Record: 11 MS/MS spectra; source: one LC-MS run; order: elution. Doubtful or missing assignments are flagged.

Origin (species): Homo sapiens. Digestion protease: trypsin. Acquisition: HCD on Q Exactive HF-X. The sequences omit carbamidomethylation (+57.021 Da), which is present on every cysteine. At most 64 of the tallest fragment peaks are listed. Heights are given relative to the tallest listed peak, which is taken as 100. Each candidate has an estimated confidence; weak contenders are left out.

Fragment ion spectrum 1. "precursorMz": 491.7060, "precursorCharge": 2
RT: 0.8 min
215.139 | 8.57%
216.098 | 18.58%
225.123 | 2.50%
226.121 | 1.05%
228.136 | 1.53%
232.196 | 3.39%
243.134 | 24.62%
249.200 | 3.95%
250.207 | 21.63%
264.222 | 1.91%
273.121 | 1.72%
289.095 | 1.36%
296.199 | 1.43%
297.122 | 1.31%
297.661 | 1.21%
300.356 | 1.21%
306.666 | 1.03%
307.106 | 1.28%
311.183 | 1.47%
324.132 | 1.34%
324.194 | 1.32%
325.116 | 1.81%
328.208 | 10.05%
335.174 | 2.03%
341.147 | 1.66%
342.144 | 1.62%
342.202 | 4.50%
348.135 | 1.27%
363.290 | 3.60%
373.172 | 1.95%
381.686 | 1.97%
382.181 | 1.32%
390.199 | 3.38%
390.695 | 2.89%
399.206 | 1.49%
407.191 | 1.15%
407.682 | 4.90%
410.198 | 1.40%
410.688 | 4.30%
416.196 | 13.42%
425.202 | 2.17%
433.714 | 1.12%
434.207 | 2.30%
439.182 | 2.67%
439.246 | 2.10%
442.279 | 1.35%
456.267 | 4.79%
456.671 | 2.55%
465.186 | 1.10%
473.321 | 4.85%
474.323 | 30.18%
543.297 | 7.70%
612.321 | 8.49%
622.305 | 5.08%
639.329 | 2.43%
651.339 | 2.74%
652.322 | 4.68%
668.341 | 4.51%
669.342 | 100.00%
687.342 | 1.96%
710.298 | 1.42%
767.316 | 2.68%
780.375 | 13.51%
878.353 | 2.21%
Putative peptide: SQGS[Phospho]SQFR[Label:13C(6)]
Probability: 90%
Other candidates: -
Formula: C30[13C]6H58N13O17P
Monoisotopic mass: 981.4013 Da
Matched intensity: 44%
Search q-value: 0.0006
From protein: Serine/threonine-protein phosphatase 2A 56 kDa regulatory subunit alpha isoform (PPP2R5A, Q15172)
Ion assignments: 669.342 (y6-H3PO4) | 216.098 (b2) | 328.208 (y2) | 612.321 (y5-H3PO4) | 543.297 (y4) | 456.267 (y3) | 767.316 (y6) | 878.353 (y7-NH3) | 335.174 (y6-H3PO4^2) | 273.121 (b3) | 342.144 (b4-H3PO4) | 399.206 (y7-H3PO4^2) | 311.183 (y2-NH3) | 710.298 (y5) | 306.666 (y5-H3PO4^2)

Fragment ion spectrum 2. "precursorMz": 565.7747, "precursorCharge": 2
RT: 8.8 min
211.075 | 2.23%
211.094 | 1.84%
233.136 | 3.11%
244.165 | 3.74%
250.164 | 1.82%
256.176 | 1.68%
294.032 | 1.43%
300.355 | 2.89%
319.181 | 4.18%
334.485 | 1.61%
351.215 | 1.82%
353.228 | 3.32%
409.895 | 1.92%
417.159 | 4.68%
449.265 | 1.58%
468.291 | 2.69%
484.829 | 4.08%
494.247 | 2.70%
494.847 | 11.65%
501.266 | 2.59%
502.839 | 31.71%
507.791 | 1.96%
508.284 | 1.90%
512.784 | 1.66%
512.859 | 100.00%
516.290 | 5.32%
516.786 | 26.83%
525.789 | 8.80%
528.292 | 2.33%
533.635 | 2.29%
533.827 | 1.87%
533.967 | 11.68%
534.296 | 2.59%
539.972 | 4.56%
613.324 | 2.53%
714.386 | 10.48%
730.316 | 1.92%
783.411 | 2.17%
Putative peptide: SR[Label:13C(6)]S[Phospho]PFSTTR[Label:13C(6)]
Probability: 30%
Other candidates: -
Ion assignments: 516.786 (precursor-H3PO4^2) | 714.386 (y6) | 417.159 (b3) | 319.181 (b3-H3PO4) | 233.136 (b2-NH3) | 783.411 (y7-H3PO4) | 730.316 (b6-H2O) | 250.164 (b2)

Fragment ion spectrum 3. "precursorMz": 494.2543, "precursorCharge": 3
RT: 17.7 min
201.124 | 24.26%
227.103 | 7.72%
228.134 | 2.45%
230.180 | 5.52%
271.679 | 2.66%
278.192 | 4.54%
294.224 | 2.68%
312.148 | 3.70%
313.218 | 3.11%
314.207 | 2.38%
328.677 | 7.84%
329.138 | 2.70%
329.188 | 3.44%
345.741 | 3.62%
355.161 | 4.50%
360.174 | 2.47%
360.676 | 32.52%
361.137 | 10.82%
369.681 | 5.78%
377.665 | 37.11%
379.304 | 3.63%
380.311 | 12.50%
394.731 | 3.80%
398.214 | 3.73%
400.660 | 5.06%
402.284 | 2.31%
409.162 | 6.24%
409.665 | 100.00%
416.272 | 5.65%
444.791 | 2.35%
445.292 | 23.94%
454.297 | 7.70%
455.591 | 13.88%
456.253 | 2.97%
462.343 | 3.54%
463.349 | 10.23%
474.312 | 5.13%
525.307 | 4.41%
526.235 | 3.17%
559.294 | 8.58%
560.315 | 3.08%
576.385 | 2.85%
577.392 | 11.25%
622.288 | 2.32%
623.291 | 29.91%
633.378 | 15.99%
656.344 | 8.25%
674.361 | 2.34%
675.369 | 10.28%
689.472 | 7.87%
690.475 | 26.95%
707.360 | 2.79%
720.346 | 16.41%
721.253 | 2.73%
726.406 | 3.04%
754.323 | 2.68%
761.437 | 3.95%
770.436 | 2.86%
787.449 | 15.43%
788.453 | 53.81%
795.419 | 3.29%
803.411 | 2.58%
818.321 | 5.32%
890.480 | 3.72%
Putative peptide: SFHMKPILNLS[Phospho]I with an M+1 precursor
Probability: 30%
Other candidates: GPGR[Label:13C(6)]PVSS[Phospho]PHELR[Label:13C(6)], 20%; GPGR[Label:13C(6)]PVS[Phospho]SPHELR[Label:13C(6)], 10%
Ion assignments for the leading candidate: 623.291 (y5-NH3 isotope) | 201.124 (y2-H3PO4) | 526.235 (y4) | 314.207 (y3-H3PO4) | 622.288 (y5-NH3)

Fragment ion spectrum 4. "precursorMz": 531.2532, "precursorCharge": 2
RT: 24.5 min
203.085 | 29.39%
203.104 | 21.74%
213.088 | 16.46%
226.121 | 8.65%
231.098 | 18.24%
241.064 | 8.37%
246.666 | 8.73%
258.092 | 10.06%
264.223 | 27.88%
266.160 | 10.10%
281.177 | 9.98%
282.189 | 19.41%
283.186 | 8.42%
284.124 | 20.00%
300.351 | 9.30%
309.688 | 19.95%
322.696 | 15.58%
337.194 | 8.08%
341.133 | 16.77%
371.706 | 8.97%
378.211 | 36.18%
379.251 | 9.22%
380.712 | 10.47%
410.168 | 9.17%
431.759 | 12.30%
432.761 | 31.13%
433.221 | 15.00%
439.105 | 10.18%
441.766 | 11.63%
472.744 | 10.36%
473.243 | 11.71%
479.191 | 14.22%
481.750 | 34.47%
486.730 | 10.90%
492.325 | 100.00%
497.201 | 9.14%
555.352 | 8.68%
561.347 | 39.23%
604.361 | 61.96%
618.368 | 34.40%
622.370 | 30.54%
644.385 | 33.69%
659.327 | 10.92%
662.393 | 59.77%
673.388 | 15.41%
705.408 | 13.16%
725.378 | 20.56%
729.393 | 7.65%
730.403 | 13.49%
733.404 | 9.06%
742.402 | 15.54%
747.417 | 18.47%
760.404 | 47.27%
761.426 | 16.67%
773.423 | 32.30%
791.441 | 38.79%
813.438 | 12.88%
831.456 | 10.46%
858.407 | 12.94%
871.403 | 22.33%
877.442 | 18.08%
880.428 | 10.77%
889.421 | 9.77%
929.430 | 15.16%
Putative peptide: ATETS[Phospho]PLTR[Label:13C(6)]
Probability: 99%
Other candidates: -
Formula: C34[13C]6H71N12O19P
Monoisotopic mass: 1060.4897 Da
Matched intensity: 29%
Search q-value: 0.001
From protein: Kinesin-like protein KIF21B (KIF21B, O75037)
Ion assignments: 492.325 (y4) | 662.393 (y6-H3PO4) | 561.347 (y5-H3PO4) | 791.441 (y7-H3PO4) | 871.403 (y7-H2O) | 284.124 (b3-H2O) | 282.189 (y2) | 479.191 (int. TS[Phospho]PL) | 659.327 (y5) | 486.730 (y8-H2O^2) | 281.177 (y5-H3PO4^2) | 889.421 (y7) | 246.666 (y4^2)

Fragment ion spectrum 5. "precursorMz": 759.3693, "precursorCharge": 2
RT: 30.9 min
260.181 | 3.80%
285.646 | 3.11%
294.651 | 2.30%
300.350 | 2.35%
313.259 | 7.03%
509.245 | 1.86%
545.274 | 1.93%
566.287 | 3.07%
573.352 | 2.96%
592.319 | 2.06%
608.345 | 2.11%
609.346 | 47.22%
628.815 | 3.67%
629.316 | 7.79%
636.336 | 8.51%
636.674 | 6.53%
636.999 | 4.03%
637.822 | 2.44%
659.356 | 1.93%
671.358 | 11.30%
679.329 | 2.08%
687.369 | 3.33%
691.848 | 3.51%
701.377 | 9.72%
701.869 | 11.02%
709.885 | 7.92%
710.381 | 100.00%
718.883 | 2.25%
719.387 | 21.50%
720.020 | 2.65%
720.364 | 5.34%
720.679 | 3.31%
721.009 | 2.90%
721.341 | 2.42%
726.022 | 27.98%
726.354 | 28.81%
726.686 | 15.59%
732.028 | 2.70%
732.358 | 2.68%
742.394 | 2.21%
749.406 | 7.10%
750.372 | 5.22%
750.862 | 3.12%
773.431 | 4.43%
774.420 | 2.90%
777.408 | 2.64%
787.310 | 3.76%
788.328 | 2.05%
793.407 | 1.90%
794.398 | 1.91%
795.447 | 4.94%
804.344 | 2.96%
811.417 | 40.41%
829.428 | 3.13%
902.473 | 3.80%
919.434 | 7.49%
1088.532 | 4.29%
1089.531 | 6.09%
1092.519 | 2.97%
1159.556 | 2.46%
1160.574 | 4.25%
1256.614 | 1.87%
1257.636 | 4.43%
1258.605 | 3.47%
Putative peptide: R[Label:13C(6)]PPQADAS[Phospho]PPYAR[Label:13C(6)]
Probability: 80%
Other candidates: -
Ion assignments: 710.381 (precursor-H3PO4^2) | 609.346 (y5) | 811.417 (b8-H3PO4) | 671.358 (b6) | 629.316 (y12-H3PO4^2) | 749.406 (y7-H3PO4) | 750.372 (precursor-H2O^2) | 1257.636 (y12-H3PO4) | 1160.574 (y11-H3PO4) | 260.181 (b2) | 750.862 (precursor-NH3^2) | 742.394 (b7) | 592.319 (y5-NH3)

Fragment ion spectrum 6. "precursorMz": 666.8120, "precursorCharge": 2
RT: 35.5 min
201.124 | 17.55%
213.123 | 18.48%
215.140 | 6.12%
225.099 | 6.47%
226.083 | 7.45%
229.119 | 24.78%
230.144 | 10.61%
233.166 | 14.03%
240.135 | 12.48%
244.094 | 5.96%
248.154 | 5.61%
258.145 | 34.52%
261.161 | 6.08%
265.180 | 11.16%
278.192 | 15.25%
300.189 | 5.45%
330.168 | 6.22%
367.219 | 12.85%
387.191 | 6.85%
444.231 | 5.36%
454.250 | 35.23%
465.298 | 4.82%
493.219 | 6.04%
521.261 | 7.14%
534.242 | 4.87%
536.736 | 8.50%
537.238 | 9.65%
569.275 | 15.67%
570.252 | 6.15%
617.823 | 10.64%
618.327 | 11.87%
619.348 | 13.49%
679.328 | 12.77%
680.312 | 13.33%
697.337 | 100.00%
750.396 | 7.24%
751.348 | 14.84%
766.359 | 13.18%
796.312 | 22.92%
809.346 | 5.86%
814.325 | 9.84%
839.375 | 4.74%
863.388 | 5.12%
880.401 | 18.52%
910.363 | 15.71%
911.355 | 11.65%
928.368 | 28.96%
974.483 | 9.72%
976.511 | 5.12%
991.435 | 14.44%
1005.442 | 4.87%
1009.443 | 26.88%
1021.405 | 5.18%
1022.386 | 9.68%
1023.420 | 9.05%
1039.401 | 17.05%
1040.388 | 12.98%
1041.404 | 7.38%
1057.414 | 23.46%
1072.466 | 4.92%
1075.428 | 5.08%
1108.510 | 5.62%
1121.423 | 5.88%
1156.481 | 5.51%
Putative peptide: FLSHS[Phospho]TDSLNK[Label:2H(4)]
Probability: 70%
Other candidates: FLSHST[Phospho]DSLNK[Label:2H(4)], 15%
From protein: A-kinase anchor protein 13 (AKAP13, Q12802)
Ion assignments for the leading candidate: 233.166 (a2) | 618.327 (precursor-H3PO4^2 isotope) | 265.180 (y2) | 617.823 (precursor-H3PO4^2) | 974.483 (y9-H3PO4) | 537.238 (y9^2 isotope) | 536.736 (y9^2) | 750.396 (y7-H3PO4) | 261.161 (b2) | 493.219 (y8^2) | 248.154 (y2-NH3) | 444.231 (y8-H3PO4^2) | 1072.466 (y9) | 465.298 (y4)

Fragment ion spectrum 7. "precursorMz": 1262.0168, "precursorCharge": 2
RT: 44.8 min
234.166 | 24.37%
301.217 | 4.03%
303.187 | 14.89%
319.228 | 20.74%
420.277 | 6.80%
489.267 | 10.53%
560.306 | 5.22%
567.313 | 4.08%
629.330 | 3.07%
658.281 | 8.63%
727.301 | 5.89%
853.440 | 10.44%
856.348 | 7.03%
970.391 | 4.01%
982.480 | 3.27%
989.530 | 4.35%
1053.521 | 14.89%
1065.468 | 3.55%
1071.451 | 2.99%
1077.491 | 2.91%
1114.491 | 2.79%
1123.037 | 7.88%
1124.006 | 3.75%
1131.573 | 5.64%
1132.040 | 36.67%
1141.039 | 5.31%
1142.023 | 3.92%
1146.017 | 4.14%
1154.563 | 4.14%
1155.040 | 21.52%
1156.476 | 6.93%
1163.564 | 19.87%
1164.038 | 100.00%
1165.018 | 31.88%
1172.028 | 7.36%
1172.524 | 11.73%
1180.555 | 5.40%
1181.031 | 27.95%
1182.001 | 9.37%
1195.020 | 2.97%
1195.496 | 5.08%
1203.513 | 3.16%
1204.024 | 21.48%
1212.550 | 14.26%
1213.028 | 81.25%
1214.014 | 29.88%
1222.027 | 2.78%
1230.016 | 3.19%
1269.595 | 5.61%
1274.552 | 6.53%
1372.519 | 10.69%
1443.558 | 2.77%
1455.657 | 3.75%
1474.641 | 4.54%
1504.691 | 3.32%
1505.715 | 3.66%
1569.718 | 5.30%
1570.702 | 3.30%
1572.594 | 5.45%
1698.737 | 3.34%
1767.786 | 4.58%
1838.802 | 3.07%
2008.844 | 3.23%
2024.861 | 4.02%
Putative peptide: R[Label:13C(6)]AS[Phospho]WAS[Phospho]ENGETDAEGTQM[Oxidation]TPAK[Label:2H(4)]
Probability: 99%
Other candidates: -
Formula: C89[13C]6H147[2H]4N29O45P2S
Monoisotopic mass: 2522.0067 Da
Matched intensity: 37%
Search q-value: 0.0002
From protein: General transcription factor 3C polypeptide 1 (GTF3C1, Q12789)
Ion assignments: 1213.028 (precursor-H3PO4^2) | 234.166 (b2) | 319.228 (y3) | 303.187 (b3-H3PO4) | 1053.521 (y10) | 1372.519 (b12-H3PO4) | 489.267 (b4-H3PO4) | 853.440 (y8) | 658.281 (b5) | 856.348 (b7-H3PO4) | 420.277 (y4) | 727.301 (b6-H3PO4) | 1269.595 (y12) | 1572.594 (b14-H3PO4) | 560.306 (b5-H3PO4) | 567.313 (y5) | 301.217 (y3-H2O) | 970.391 (b8-H3PO4) | 1455.657 (y14) | 1698.737 (y16) | 982.480 (y9) | 1230.016 (precursor-CH4SO^2) | 1838.802 (y18-H3PO4) | 1443.558 (b13-H3PO4)

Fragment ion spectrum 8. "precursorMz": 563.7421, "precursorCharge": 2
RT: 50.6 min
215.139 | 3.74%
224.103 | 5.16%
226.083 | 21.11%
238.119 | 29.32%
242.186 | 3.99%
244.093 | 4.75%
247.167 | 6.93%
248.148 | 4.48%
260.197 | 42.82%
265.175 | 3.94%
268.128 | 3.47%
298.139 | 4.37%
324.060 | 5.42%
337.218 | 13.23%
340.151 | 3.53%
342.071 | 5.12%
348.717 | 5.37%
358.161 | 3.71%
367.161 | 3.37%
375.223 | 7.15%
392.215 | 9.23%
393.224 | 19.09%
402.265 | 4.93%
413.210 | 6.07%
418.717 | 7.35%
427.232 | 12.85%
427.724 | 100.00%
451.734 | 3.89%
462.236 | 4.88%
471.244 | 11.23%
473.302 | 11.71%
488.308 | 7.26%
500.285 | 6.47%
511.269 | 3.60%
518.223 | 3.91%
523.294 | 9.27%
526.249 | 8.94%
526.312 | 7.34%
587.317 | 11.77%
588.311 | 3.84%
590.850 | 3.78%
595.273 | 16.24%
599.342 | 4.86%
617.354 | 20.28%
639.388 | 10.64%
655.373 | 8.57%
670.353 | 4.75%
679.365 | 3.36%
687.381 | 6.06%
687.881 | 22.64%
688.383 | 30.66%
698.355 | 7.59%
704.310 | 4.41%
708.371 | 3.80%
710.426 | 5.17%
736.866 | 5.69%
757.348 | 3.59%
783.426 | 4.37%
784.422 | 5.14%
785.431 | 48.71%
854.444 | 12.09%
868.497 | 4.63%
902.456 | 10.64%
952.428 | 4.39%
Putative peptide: SSS[Phospho]PTSYWK[Label:2H(4)]
Probability: 99%
Other candidates: -
Formula: C47H64[2H]4N11O19P
Monoisotopic mass: 1125.4682 Da
Matched intensity: 33%
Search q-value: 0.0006
From protein: Unconventional myosin-XVIIIa (MYO18A, Q92614)
Ion assignments: 427.724 (y7-H3PO4^2) | 785.431 (y6) | 337.218 (y2) | 854.444 (y7-H3PO4) | 587.317 (y4) | 471.244 (y8-H3PO4^2) | 500.285 (y3) | 324.060 (b3-H2O) | 342.071 (b3) | 244.093 (b3-H3PO4) | 670.353 (y5-H2O) | 952.428 (y7)

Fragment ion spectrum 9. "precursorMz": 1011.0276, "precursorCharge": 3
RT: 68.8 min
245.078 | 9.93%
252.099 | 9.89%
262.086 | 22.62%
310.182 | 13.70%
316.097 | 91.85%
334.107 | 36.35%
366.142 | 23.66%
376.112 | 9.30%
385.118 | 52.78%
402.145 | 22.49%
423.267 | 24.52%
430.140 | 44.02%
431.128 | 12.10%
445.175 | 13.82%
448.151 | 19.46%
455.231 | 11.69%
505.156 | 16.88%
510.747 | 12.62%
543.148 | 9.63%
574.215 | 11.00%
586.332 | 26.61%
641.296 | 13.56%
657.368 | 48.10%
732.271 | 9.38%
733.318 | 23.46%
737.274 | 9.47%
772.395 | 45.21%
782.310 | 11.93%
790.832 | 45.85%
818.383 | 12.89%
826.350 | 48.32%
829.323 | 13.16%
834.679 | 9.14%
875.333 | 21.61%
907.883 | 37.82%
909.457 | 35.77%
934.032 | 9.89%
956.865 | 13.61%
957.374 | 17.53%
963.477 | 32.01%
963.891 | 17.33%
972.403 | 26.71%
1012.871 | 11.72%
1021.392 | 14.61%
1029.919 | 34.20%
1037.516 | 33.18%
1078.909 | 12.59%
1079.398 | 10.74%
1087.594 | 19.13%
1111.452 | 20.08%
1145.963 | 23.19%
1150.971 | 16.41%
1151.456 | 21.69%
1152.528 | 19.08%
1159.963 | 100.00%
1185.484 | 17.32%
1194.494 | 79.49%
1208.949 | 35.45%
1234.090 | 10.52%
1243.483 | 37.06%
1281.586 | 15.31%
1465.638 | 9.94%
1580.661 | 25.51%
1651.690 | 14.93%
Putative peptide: EGM[Oxidation]NPS[Phospho]YDEYADS[Phospho]DEDQHDAYLER[Label:13C(6)]
Probability: 98%
Other candidates: -
Formula: C112[13C]6H167N31O57P2S
Monoisotopic mass: 3030.0519 Da
Matched intensity: 60%
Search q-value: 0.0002
From protein: FACT complex subunit SSRP1 (SSRP1, Q08945)
Ion assignments: 316.097 (b3-H2O) | 826.350 (y14-H3PO4^2) | 657.368 (y5) | 790.832 (y13-H3PO4^2) | 772.395 (y6) | 430.140 (b4-H2O) | 907.883 (y15-H3PO4^2) | 1243.483 (y20-H3PO4^2) | 334.107 (b3) | 909.457 (y7) | 1029.919 (y17-H3PO4^2) | 1037.516 (y8) | 972.403 (y16-H3PO4^2) | 586.332 (y4) | 1580.661 (y13-H3PO4) | 423.267 (y3) | 733.318 (y12-H3PO4^2) | 262.086 (int. M[Oxidation]N) | 875.333 (y14^2) | 1111.452 (y18-H3PO4^2) | 448.151 (b4) | 957.374 (y15^2 isotope) | 1281.586 (y10) | 1651.690 (y14-H3PO4) | 1021.392 (y16^2) | 310.182 (y2) | 956.865 (y15^2) | 641.296 (y10^2) | 510.747 (y8-NH3^2) | 1078.909 (y17^2) | 431.128 (b4-NH3) | 782.310 (y12^2) | 1012.871 (y16-NH3^2) | 455.231 (y7^2) | 1465.638 (y12-H3PO4) | 245.078 (int. DE) | 543.148 (int. PS[Phospho]YD)

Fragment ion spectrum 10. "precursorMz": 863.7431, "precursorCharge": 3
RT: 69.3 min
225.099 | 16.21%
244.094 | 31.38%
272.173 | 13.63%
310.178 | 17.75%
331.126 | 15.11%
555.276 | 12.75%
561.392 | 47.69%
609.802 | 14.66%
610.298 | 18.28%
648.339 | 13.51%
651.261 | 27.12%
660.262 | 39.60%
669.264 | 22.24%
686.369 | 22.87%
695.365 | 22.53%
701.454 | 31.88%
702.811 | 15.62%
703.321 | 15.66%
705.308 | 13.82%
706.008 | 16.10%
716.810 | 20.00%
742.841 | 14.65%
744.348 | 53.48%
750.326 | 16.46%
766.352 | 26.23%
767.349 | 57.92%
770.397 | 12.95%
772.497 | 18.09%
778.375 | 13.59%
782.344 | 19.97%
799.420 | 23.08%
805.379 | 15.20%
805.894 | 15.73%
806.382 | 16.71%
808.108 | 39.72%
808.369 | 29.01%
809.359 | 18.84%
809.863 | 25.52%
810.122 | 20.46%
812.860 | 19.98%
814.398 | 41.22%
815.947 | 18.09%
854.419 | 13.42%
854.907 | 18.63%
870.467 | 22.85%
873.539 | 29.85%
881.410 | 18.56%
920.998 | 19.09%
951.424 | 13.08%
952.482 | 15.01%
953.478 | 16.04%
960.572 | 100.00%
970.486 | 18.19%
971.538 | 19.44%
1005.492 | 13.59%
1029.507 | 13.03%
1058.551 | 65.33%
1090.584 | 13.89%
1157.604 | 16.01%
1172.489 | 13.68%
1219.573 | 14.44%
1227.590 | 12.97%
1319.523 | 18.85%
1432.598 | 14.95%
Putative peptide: SSSSSSQPEHSAM[Oxidation]LVSTAAS[Phospho]PSLIK[Label:2H(4)]
Probability: 90%
Other candidates: -
Formula: C103H170[2H]4N29O44PS
Monoisotopic mass: 2588.1979 Da
Matched intensity: 42%
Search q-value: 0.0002
From protein: Lamina-associated polypeptide 2, isoform alpha (TMPO, P42166)
Ion assignments: 960.572 (y10-H3PO4) | 1058.551 (y10) | 561.392 (y5) | 660.262 (b13^2) | 701.454 (y7-H3PO4) | 244.094 (b3-H2O) | 873.539 (y9-H3PO4) | 651.261 (b7) | 766.352 (b15^2) | 809.863 (b16^2) | 799.420 (y7) | 870.467 (y8) | 716.810 (b14^2) | 920.998 (y18-H3PO4^2) | 1319.523 (b13) | 772.497 (y8-H3PO4) | 225.099 (int. HS) | 1157.604 (y11) | 331.126 (b4-H2O) | 1432.598 (b14) | 1172.489 (b12)

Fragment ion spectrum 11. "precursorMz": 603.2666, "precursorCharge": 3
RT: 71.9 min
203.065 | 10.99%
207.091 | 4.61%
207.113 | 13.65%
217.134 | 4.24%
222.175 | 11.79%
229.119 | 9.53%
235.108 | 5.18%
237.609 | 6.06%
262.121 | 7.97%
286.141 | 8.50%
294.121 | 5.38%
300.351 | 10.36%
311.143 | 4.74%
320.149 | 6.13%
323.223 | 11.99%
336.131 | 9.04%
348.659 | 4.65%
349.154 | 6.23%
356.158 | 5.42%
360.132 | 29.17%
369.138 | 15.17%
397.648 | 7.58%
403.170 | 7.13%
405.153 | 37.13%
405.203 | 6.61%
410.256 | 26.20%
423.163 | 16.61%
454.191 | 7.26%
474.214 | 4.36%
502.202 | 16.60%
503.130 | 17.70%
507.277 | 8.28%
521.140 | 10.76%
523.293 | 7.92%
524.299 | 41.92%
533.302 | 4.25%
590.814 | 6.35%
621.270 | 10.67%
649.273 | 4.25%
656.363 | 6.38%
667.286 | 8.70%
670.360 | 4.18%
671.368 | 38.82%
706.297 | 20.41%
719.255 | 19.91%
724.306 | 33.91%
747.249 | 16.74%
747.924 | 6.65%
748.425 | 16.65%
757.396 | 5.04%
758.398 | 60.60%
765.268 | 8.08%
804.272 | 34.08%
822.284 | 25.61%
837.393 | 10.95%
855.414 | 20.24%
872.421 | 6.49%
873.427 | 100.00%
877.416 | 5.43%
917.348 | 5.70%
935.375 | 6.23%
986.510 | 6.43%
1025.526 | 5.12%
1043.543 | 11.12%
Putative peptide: ESHS[Phospho]PFGLDSFNSTAK[Label:2H(4)]
Probability: 60%
Other candidates: ES[Phospho]HSPFGLDSFNSTAK[Label:2H(4)], 40%
From protein: Lysine-specific demethylase 3B (KDM3B, Q7LBC6)
Ion assignments for the leading candidate: 873.427 (y8) | 758.398 (y7) | 524.299 (y5) | 671.368 (y6) | 804.272 (b7-H2O) | 724.306 (b7-H3PO4) | 410.256 (y4) | 822.284 (b7) | 855.414 (y8-H2O) | 503.130 (b4-H2O) | 747.249 (b6-H2O) | 423.163 (b4-H3PO4) | 207.113 (int. SF-CO) | 323.223 (y3) | 222.175 (y2) | 1043.543 (y10) | 203.065 (int. DS) | 837.393 (b8-H3PO4) | 521.140 (b4) | 229.119 (int. LD) | 336.131 (b3-H2O) | 667.286 (b6-H3PO4) | 286.141 (int. GLD) | 507.277 (y5-NH3) | 765.268 (b6) | 262.121 (int. FN) | 986.510 (y9) | 935.375 (b8) | 349.154 (int. SFN) | 235.108 (int. SF) | 1025.526 (y10-H2O)